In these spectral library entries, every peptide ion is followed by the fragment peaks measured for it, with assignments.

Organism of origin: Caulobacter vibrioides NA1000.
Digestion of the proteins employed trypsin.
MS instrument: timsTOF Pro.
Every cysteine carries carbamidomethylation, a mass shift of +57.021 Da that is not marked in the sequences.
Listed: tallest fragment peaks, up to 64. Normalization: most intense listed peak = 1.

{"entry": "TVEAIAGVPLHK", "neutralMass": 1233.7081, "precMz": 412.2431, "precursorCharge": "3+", "productMz": [182.147,231.109,242.204,255.145,270.189,273.125,284.164,301.156,315.204,329.679,330.168,331.168,341.194,343.207,349.205,357.812,366.210,379.194,380.181,381.185,383.275,384.280,391.158,397.257,402.100,406.223,407.241,415.221,416.264,427.222,440.218,458.222,468.245,468.276,470.224,482.280,483.227,484.237,494.303,496.266,497.353,514.279,529.259,531.283,539.281,539.336,541.290,549.292,567.381,568.317,578.345,593.374,594.368,598.332,620.321,637.423,650.387,652.406,662.320,678.370,680.322,709.401,721.436,749.330], "relInt": [0.18,0.27,0.19,0.14,0.27,0.23,0.23,0.16,0.13,0.28,0.30,0.34,0.19,0.19,0.17,0.12,0.50,0.14,0.14,0.15,0.17,0.19,0.16,0.12,0.11,0.16,0.15,0.18,0.18,0.15,0.11,0.17,0.22,0.13,0.16,0.15,0.12,0.13,1.00,0.18,0.14,0.17,0.16,0.13,0.17,0.17,0.13,0.17,0.16,0.19,0.19,0.18,0.12,0.16,0.13,0.13,0.77,0.13,0.14,0.63,0.15,0.14,0.55,0.22], "ann": ["","","","","","","","","","","b_3","","","","","","","","","","","","","y_3","","","","","","","","","","","","","","","y_4","b_5-H2O","","b_5","","","","","","","","","","y_5","","","","","y_6","","","","","","y_7",""]}
Assignment confidence: very high, 99%

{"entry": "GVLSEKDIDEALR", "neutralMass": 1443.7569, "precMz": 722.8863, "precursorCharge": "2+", "productMz": [270.182,312.152,359.238,440.251,472.741,488.283,545.791,573.294,603.311,635.831,636.296,713.883,716.397,729.378,792.848,831.422,959.515,1088.556,1175.591,1288.676,1427.717,1444.763], "relInt": [0.01,0.02,0.02,0.01,0.01,0.05,0.01,0.01,0.04,0.02,0.01,0.02,0.08,0.03,0.01,0.09,0.09,0.07,0.14,0.23,0.03,1.00], "ann": ["b_3","","y_3","","","y_4","","","y_5","b_12^2","","p-H2O^2","y_6","b_7","","y_7","y_8","y_9","y_10","y_11","","p"]}
Assignment confidence: very high, 99%

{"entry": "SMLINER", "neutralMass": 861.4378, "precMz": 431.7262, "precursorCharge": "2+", "productMz": [219.080,242.149,244.091,254.114,289.163,304.142,307.104,316.161,332.169,335.135,360.158,360.206,366.692,383.176,383.734,384.148,387.266,391.201,401.177,409.220,418.205,420.204,423.261,429.173,452.224,470.241,470.259,474.206,475.310,489.261,506.245,509.225,509.245,515.252,523.262,531.289,534.291,575.343,575.358,584.342,600.377,605.303,622.309,622.331,626.362,627.338,633.374,636.345,644.327,644.346,644.373,645.357,656.353,690.370,731.362,733.362,734.420,747.395,748.414,750.358,750.376,751.395,767.376,775.419], "relInt": [0.03,0.05,0.03,0.02,0.03,0.02,0.03,0.02,0.03,0.02,0.02,0.02,0.03,0.02,0.02,0.04,0.02,0.03,0.21,0.02,0.24,0.03,0.02,0.03,0.02,0.02,0.02,0.05,0.05,0.03,0.02,0.02,0.14,0.02,0.11,0.66,0.03,0.03,0.03,0.02,0.03,0.02,0.07,0.34,0.02,0.03,0.06,0.23,0.05,0.03,1.00,0.02,0.02,0.05,0.02,0.12,0.09,0.04,0.03,0.02,0.03,0.03,0.04,0.03], "ann": ["b_2","","int(NE)","","","","","","","","","","","","","","","","y_3-NH3","","y_3","","","","","","int(LINE)","","","","","","","","","y_4","","","","","","","","","y_5-H2O","","","","","","y_5","","","","","","","","","","","","","y_6"]}
Assignment confidence: very high, 98%

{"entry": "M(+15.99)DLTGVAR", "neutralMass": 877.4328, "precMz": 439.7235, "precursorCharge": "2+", "productMz": [226.153,231.114,258.131,279.817,285.153,286.122,288.648,312.153,312.164,331.666,339.136,340.119,348.159,357.828,367.804,368.224,369.219,372.201,377.157,385.809,385.822,395.188,398.206,398.718,402.246,404.252,407.723,413.209,428.266,431.277,451.230,460.198,460.252,460.269,464.263,465.239,466.244,479.310,496.289,503.289,504.254,524.265,527.253,566.040,569.337,571.285,572.349,580.316,602.823,614.307,616.374,618.329,628.367,629.379,631.328,650.307,659.408,661.321,663.416,695.389,730.312,731.399,741.387,810.388], "relInt": [0.09,0.07,0.11,0.07,0.06,0.06,0.13,0.09,0.07,0.11,0.08,0.06,0.07,0.09,0.13,0.07,0.09,0.09,0.07,0.16,0.11,0.10,0.07,0.09,0.50,0.05,0.09,0.06,0.06,0.06,0.05,0.05,0.11,0.07,0.08,0.07,0.08,0.06,0.05,1.00,0.08,0.05,0.11,0.09,0.05,0.06,0.09,0.05,0.06,0.05,0.46,0.06,0.07,0.06,0.05,0.05,0.07,0.06,0.06,0.08,0.05,0.15,0.15,0.05], "ann": ["","","","","","","","b_3-CH4SO","","","","","a_3","","","","","","","","","","","","y_4","","p-CH4SO^2","","","","","","","","","","","","","y_5","","","","","","","","","","","y_6","","","","","","","","","","","y_7","",""]}
Assignment confidence: very high, 99%